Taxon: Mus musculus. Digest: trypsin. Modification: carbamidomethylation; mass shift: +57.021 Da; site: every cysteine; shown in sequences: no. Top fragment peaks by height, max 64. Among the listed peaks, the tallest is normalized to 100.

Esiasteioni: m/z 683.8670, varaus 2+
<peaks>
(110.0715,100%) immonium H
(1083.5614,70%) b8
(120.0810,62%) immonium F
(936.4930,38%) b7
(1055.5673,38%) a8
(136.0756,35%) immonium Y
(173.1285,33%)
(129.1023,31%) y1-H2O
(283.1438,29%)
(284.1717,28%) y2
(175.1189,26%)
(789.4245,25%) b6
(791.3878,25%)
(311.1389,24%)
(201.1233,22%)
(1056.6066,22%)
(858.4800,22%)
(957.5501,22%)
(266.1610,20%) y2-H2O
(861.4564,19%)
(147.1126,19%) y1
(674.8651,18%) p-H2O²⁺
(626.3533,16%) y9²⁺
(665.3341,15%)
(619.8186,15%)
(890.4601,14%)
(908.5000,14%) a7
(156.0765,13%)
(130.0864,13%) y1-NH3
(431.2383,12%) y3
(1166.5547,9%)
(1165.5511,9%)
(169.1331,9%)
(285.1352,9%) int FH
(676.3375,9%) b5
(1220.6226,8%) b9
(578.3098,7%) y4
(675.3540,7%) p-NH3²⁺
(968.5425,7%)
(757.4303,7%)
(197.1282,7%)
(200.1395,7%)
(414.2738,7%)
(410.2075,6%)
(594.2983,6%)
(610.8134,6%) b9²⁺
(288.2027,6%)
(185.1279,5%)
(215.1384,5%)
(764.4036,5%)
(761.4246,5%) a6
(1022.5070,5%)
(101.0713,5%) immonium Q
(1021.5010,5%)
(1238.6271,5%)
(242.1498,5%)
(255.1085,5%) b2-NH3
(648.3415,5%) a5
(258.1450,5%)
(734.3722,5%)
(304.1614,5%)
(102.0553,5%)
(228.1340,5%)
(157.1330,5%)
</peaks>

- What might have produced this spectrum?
  DRQYLLFFHK (almost certain, 99%)
Apparently also in the isolation window: SLVDTKDIDTTPVANTFGR (3+, m/z 684.02): 175.1189 y1; 201.1233 b2; 594.2983 y5; 665.3341 y6; 764.4036 y7; 861.4564 y8